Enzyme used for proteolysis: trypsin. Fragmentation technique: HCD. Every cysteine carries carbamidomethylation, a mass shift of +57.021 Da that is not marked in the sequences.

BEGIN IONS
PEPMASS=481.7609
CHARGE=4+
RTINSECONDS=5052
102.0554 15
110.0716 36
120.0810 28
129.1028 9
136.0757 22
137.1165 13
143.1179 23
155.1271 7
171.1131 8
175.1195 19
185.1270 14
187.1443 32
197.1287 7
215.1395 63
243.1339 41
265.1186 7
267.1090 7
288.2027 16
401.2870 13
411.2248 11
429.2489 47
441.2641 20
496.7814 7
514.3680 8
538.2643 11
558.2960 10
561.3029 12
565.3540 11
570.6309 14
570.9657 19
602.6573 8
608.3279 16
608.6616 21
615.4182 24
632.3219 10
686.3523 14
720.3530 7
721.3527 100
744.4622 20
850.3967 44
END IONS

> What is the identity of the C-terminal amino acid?
R (arginine).

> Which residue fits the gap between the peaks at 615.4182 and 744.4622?
A difference of 129.0440 is observed; it matches glutamate (E), residue mass 129.0426.

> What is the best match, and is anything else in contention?
TLREQ[+0.9840]GVEEHETLLLR 95%

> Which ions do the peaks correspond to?
175.1195,y1
288.2027,y2
401.2870,y3
514.3680,y4
615.4182,y5
744.4622,y6
441.2641,y7^2
570.6309,y14^3
608.3279,y15^3
215.1395,b2
686.3523,b6
496.7814,y8-H2O^2
561.3029,y9-H2O^2
197.1287,b2-H2O
187.1443,a2
102.0554,immonium E
110.0716,immonium H
570.9657,y14^3 13C
608.6616,y15^3 13C

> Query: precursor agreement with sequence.
The m/z should be 481.7588 in theory, so the error is +4.3 ppm.

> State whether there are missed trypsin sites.
Yes; the enzyme missed 1, after R3.

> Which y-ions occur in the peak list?
y1, y2, y3, y4, y5, y6, y7, y14 and y15.

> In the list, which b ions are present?
b2 and b6.